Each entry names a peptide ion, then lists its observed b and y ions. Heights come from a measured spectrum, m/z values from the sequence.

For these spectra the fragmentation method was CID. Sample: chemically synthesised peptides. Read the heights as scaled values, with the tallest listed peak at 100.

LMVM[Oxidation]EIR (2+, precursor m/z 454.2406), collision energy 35
175.119 4 y1
245.132 25 b2
282.644 1 y4 2+
288.203 9 y2
332.178 31 y5 2+
344.200 4 b3
397.699 13 y6 2+
417.246 6 y3
491.236 2 b4
564.281 24 y4
620.278 6 b5
663.349 100 y5
733.362 5 b6
794.390 8 y6

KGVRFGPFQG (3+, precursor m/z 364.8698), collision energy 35
143.100 1 b3 2+
186.124 1 b2
204.098 1 y2
221.150 1 b4 2+
285.192 1 b3
294.684 1 b5 2+
323.195 1 b6 2+
351.166 1 y3
371.722 4 b7 2+
441.293 1 b4
445.256 100 b8 2+
448.219 1 y4
454.243 22 y8 2+
482.754 1 y9 2+
505.241 1 y5
509.285 42 b9 2+
588.362 1 b5
645.383 1 b6
652.309 1 y6
742.436 1 b7
889.504 1 b8

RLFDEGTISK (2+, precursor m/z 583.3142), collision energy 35
234.145 24 y2
253.153 1 y5 2+
270.192 2 b2
331.169 1 b5 2+
347.229 6 y3
359.680 1 b6 2+
375.187 1 y7 2+
410.203 3 b7 2+
417.261 2 b3
448.277 1 y4
448.722 1 y8 2+
505.264 18 y9 2+
505.298 18 y5
510.261 7 b9 2+
532.288 100 b4
634.341 68 y6
661.330 19 b5
718.352 6 b6
749.368 3 y7
819.400 28 b7
896.436 2 y8
932.484 48 b8
1009.520 5 y9
1019.516 25 b9

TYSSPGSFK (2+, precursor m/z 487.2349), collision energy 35
147.113 1 y1
265.118 29 b2
268.147 1 y5 2+
294.181 1 y2
311.663 1 y6 2+
352.150 3 b3
355.179 1 y7 2+
381.213 1 y3
436.711 1 y8 2+
438.235 1 y4
439.182 1 b4
535.287 6 y5
536.235 1 b5
593.257 1 b6
622.320 7 y6
680.289 1 b7
709.352 100 y7
827.357 1 b8
872.415 1 y8

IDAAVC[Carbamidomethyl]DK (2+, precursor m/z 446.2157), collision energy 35
147.113 1 y1
229.118 44 b2
261.123 1 y4 2+
262.140 2 y2
300.155 16 b3
332.160 2 y6 2+
371.193 10 b4
389.674 2 y7 2+
422.170 21 y3
470.261 5 b5
521.239 37 y4
592.276 24 y5
630.292 3 b6
663.313 100 y6
745.319 4 b7
778.340 22 y7

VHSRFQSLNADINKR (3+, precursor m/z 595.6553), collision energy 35
175.119 3 y1
209.132 3 y3 2+
237.135 23 b2
240.638 1 b4 2+
265.674 6 y4 2+
303.214 2 y2
323.188 4 y5 2+
324.167 2 b3
358.706 9 y6 2+
415.728 11 y7 2+
417.257 11 y3
472.270 7 y8 2+
480.268 3 b4
515.786 4 y9 2+
530.341 30 y4
535.281 18 b9 2+
570.799 8 b10 2+
627.336 3 b5
628.313 13 b11 2+
645.368 32 y5
653.349 3 y11 2+
684.855 4 b12 2+
716.405 28 y6
731.400 10 y12 2+
741.876 2 b13 2+
755.395 8 b6
774.916 100 y13 2+
805.924 4 b14 2+
830.448 51 y7
842.427 6 b7
843.445 13 y14 2+
943.532 4 y8
955.511 10 b8
1030.564 5 y9
1069.554 3 b9
1140.591 2 b10
1158.623 1 y10
1255.618 3 b11
1305.691 1 y11
1368.702 1 b12
1482.745 1 b13

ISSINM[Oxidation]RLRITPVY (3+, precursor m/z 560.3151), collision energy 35
182.081 100 y1
201.123 6 b2
281.150 2 y2
288.155 1 b3
374.721 1 y6 2+
378.202 16 y3
401.239 1 b4
431.263 1 y7 2+
466.255 1 b8 2+
479.250 7 y4
515.282 3 b5
544.306 2 b9 2+
592.334 1 y5
600.848 8 b10 2+
651.372 57 b11 2+
696.395 7 y11 2+
699.898 11 b12 2+
739.911 77 y12 2+
748.435 1 y6
783.427 40 y13 2+
818.419 1 b7
861.519 1 y7
931.503 1 b8
1087.604 1 b9

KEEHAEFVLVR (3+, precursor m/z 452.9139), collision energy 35
175.119 10 y1
194.097 1 b3 2+
194.139 1 y3 2+
243.674 5 y4 2+
258.145 1 b2
262.627 12 b4 2+
274.187 28 y2
298.145 8 b5 2+
317.208 11 y5 2+
362.667 77 b6 2+
381.729 2 y6 2+
387.187 88 b3
387.271 88 y3
417.248 12 y7 2+
436.201 41 b7 2+
486.340 100 y4
524.246 34 b4
542.277 19 b9 2+
550.298 8 y9 2+
591.811 4 b10 2+
595.283 8 b5
614.820 73 y10 2+
633.408 96 y5
724.326 10 b6
762.451 22 y6
833.488 4 y7
871.394 4 b7
970.463 1 b8
970.547 1 y8
1083.547 1 b9

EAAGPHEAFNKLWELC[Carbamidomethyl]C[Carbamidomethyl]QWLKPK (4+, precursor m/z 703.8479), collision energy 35
201.087 1 b2
243.176 3 y4 2+
244.166 11 y2
272.124 2 b3
282.132 1 b6 2+
329.146 1 b4
336.216 2 y5 2+
372.261 8 y3
373.853 1 y8 3+
384.853 1 b11 3+
411.547 1 y9 3+
426.198 1 b5
480.260 4 y7 2+
484.574 1 b13 3+
485.345 15 y4
516.588 2 y11 3+
554.283 18 y12 3+
560.276 10 y8 2+
563.257 2 b6
565.283 1 b15 3+
596.981 7 y13 3+
616.818 23 y9 2+
618.626 4 b16 3+
633.317 8 b12 2+
634.995 9 y14 3+
671.424 31 y5
681.339 33 y10 2+
692.300 4 b7
714.656 1 b18 3+
726.357 2 b13 2+
750.711 10 y17 3+
763.337 1 b8
774.379 100 y11 2+
776.682 4 b19 3+
790.878 2 b14 2+
796.398 4 y18 3+
799.482 9 y6
828.749 20 y19 3+
830.921 61 y12 2+
847.756 15 y20 3+
871.435 25 y21 3+
889.426 7 b22 3+
894.968 6 y13 2+
910.405 5 b9
951.990 4 y14 2+
959.513 6 y7
1007.451 13 b17 2+
1024.448 3 b10
1025.524 2 y15 2+
1061.042 1 y16 2+
1071.480 1 b18 2+
1119.544 3 y8
1125.564 1 y17 2+
1152.543 1 b11
1164.520 2 b19 2+
1221.062 1 b20 2+
1232.628 1 y9
1265.627 1 b12
1306.649 1 y21 2+
1361.670 1 y10
1451.707 1 b13
1547.750 1 y11
1660.834 1 y12

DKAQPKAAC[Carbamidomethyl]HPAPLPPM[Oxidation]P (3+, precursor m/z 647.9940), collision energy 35
222.116 1 b4 2+
244.129 1 b2
263.106 1 y2
315.166 1 b3
360.159 1 y3
370.208 1 b7 2+
443.225 1 b4
457.212 10 y4
540.278 1 b5
554.272 2 b10 2+
566.768 1 y10 2+
570.296 1 y5
602.286 1 y11 2+
602.798 1 b11 2+
638.317 4 b12 2+
667.348 1 y6
668.373 1 b6
686.843 1 b13 2+
701.852 1 y13 2+
738.385 1 y7
739.410 1 b7
743.385 34 b14 2+
750.379 1 y14 2+
791.912 10 b15 2+
810.447 1 b8
814.408 1 y15 2+
835.438 1 y8
840.438 6 b16 2+
849.926 2 y16 2+
913.956 100 b17 2+
913.974 100 y17 2+
970.477 1 b9
972.497 1 y9
1107.536 1 b10
1132.528 1 y10
1203.565 1 y11
1204.589 1 b11
1274.602 1 y12
1275.626 1 b12
1485.763 1 b14

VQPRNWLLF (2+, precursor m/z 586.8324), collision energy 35
166.086 1 y1
228.134 20 b2
241.148 1 b4 2+
279.170 17 y2
298.169 1 b5 2+
325.187 1 b3
391.209 3 b6 2+
392.254 1 y3
447.751 12 b7 2+
473.269 14 y7 2+
481.288 2 b4
504.293 100 b8 2+
537.298 2 y8 2+
578.334 15 y4
595.331 1 b5
692.377 1 y5
781.410 6 b6
848.478 1 y6
894.494 33 b7
945.531 80 y7
1007.578 7 b8
1073.589 1 y8